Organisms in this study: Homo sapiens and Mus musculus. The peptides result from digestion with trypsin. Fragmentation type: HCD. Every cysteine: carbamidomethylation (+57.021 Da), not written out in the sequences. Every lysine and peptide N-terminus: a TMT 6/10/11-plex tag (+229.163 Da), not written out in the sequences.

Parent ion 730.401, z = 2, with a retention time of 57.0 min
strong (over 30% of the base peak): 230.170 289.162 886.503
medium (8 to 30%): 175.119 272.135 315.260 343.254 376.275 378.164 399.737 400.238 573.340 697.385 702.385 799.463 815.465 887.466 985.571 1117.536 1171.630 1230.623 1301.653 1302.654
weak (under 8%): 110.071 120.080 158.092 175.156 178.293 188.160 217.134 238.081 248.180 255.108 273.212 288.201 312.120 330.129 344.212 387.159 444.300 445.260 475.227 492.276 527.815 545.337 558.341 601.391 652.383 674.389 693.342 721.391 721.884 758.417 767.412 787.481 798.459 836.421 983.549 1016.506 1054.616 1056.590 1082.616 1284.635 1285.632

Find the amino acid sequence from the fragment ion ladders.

The precursor m/z of 730.401 at charge 2+ translates to a neutral mass of 1458.787 Da.

y series, C-terminal end first, starting from the mass of water plus a proton (19.018):
y1 175.119: +156.101 = R
y2 289.162: +114.043 = N
y ion 475.227: +186.065 = a gap, perhaps W, or A + D, or E + G
y ion 758.417: +283.190 = an unread stretch
y ion 887.466: +129.049 = E
y ion 1016.506: +129.040 = E
y ion 1117.536: +101.030 = T
Subtract the last y ion from the whole peptide (MH+): 342.26 = L/I with the terminal +229.16

With a proton (1.007) as the starting point, the b ladder from the N-terminus reads:
b1 343.254: +342.247 = L/I with the terminal +229.16
b2 444.300: +101.046 = T
b3 573.340: +129.040 = E
b4 702.385: +129.045 = E
b5 815.465: +113.080 = L/I
b6 886.503: +71.038 = A
b7 985.571: +99.068 = V
b9 1171.630: +186.059 = a gap, perhaps A + D, or E + G
Between the last b ion and the whole peptide (MH+ - H2O): 270.15 = a gap, perhaps N + R

Sequence with mass gaps: LTEELAV<gap 186.059>NR. Mass does not tell L from I, so L stands for either.

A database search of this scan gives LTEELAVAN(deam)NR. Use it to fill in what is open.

AN(deam) weighs 186.064, for the gap of 186.059.
Total: 1458.788 Da calculated, 1458.787 Da from the precursor.

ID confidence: confident, 99%
Fragment assignments:
m/z 158.09: y1-NH3
m/z 175.12: y1
m/z 230.17: tag ion
m/z 272.14: y2-NH3
m/z 289.16: y2
m/z 315.26: a1
m/z 343.25: b1
m/z 387.16: y3-NH3
m/z 444.30: b2
m/z 475.23: y4
m/z 573.34: b3
m/z 674.39: a4
m/z 702.39: b4
m/z 721.39: precursor-H2O 2+
m/z 721.88: precursor-NH3 2+
m/z 758.42: y7
m/z 815.47: b5
m/z 886.50: b6
m/z 887.47: y8
m/z 985.57: b7
m/z 1016.51: y9
m/z 1117.54: y10
m/z 1171.63: b9